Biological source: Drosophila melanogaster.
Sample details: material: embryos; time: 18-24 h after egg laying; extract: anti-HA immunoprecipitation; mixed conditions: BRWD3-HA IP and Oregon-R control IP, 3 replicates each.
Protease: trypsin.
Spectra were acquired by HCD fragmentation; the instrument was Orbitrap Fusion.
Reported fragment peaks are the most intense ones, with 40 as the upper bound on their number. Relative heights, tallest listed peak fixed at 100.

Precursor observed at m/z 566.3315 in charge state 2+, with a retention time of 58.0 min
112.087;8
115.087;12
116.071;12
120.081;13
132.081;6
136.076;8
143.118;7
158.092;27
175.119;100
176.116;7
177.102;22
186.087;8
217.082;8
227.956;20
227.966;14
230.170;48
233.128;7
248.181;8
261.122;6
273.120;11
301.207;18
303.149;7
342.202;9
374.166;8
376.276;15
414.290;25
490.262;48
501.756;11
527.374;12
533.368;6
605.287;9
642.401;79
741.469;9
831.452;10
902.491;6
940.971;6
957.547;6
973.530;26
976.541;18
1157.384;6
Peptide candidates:
1) (tmt)-ALLDLSDR | 0.95
Modifications: a TMT 6/10/11-plex tag on the N-terminus; Elemental formula: C46[13C]4H87N12[15N]O16; Monoisotopic mass: 1130.6498 Da; Share of listed intensity explained: 61%; Backbone bonds with an ion: 5 of 7; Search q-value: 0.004; Species: Drosophila melanogaster; Order not fixed by the main ion series: L5-D7
Fragment ions:
175.119: y1
490.262: y4
605.287: y5
303.149: y5++
831.452: y7
301.207: b1
414.290: b2
527.374: b3
642.401: b4
957.547: b7
158.092: y1-NH3
273.120: y2-NH3
342.202: internal LLD
112.087: Imm-R-NH3
230.170: whole tag